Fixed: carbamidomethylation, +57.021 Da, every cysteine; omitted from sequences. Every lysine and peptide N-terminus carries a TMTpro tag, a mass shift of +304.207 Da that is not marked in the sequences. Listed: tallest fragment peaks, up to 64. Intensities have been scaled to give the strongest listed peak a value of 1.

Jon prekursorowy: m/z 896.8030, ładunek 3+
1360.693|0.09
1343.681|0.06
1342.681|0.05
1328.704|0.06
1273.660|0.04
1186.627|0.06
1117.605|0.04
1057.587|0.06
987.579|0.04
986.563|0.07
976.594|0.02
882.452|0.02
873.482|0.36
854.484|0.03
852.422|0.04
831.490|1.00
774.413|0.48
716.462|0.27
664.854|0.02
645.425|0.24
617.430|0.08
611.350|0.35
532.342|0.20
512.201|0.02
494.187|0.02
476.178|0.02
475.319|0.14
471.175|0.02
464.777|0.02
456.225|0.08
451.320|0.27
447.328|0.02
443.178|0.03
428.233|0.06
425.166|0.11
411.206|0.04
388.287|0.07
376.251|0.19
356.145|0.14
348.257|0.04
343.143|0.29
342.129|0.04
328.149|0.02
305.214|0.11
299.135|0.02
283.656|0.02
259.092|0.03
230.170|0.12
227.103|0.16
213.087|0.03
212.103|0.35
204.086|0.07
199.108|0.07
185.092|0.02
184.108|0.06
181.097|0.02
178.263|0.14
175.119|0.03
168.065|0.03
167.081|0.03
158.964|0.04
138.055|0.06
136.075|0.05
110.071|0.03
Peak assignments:
451.320  y1 +K
611.350  y2 +C
774.413  y3 +Y
873.482  y4 +V
986.563  y5 +I
1117.605  y6 +M
1328.704  y8 +PN
664.854  y8^2
376.251  b1 +A
475.319  b2 +V
532.342  b3 +G
645.425  b4 +I
716.462  b5 +A
831.490  b6 +D
1057.587  b8 +PE
1186.627  b9 +E
1273.660  b10 +S
1360.693  b11 +S
1342.681  b11-H2O
348.257  a1
447.328  a2
617.430  a4
167.081  int SP-H2O
184.108  int PN-CO
185.092  int SP
199.108  int PE-CO
212.103  int PN
213.087  int DP
227.103  int PE
259.092  int EE
299.135  int SPN
342.129  int DPE
343.143  int PNM
356.145  int PEE
443.178  int PEES
456.225  int PNMI
471.175  int DPEE
136.075  imm Y
305.214  whole tag
1343.681  b11-H2O iso1
Proposed peptide: AVGIADPEESSPNMIVYCK (near certain)
Mods: only the fixed ones; Chemical formula: C105[13C]14H192N24[15N]4O37S2; Calculated monoisotopic mass: 2687.3796 Da; Precursor error: +2.8 ppm; Backbone bonds with an ion: 16 of 18; Organism: Mus musculus; Observed mass: 2687.387 Da

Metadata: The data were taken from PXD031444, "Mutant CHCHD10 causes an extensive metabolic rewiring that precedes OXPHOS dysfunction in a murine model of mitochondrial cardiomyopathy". Sample: Mus musculus. Enzymatic digestion was performed using trypsin. Run on Orbitrap Fusion Lumos, fragmented with HCD.